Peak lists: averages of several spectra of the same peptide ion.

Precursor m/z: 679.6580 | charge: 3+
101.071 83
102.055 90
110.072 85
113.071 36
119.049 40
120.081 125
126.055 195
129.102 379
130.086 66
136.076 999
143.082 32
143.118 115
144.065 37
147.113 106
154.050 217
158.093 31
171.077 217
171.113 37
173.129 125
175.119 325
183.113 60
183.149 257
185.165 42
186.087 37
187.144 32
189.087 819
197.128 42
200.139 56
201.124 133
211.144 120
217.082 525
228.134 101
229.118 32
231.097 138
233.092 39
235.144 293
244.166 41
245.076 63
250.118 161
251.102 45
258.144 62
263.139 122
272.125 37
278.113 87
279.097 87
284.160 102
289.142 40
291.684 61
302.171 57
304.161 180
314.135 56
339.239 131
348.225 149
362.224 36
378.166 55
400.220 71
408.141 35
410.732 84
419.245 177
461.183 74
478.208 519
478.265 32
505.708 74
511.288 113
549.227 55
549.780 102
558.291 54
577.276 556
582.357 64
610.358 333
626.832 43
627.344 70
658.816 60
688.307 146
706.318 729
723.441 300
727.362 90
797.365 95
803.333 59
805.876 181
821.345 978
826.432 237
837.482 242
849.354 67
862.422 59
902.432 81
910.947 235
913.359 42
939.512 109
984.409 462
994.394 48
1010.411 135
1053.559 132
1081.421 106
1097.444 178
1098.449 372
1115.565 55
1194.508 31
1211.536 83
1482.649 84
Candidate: SEPIKGDVLNYDEVM[Carbamyl]ER
Confidence: firm
Close rivals: none close
Monoisotopic mass: 2035.9521 Da
From protein: Formate acetyltransferase 1 (pflB, P09373)
Residues: 463-479
Organism: Escherichia coli
Identified fragments: {"102.06": "immonium E", "136.08": "immonium Y", "158.09": "y1-NH3", "175.12": "y1", "183.15": "int. PI-CO", "189.09": "a2", "200.14": "int. LN-CO", "201.12": "int. EV-CO", "211.14": "int. PI", "217.08": "b2", "228.13": "int. LN", "229.12": "int. EV", "231.10": "y3-NH3^2", "245.08": "int. DE", "250.12": "int. NY-CO", "251.10": "int. YD-CO", "272.13": "int. GDV", "278.11": "int. NY", "279.10": "int. YD", "289.14": "y4^2", "304.16": "y2", "314.14": "b3", "339.24": "int. PIK", "400.22": "int. KGDV", "408.14": "int. YDE", "461.18": "y3-NH3", "478.21": "y3", "511.29": "int. PIKGD", "577.28": "y4", "610.36": "int. PIKGDV", "688.31": "y5-H2O", "706.32": "y5", "727.36": "b7", "797.37": "y13-NH3^2", "803.33": "y6-H2O", "805.88": "y13^2", "821.35": "y6", "826.43": "b8", "862.42": "y14^2", "902.43": "y15-NH3^2", "910.95": "y15^2", "939.51": "b9", "984.41": "y7", "1053.56": "b10", "1081.42": "y8-NH3", "1098.45": "y8", "1194.51": "y9-NH3", "1211.54": "y9", "1482.65": "y12"}

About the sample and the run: The sample was obtained from Escherichia coli. Fragmentation type: HCD.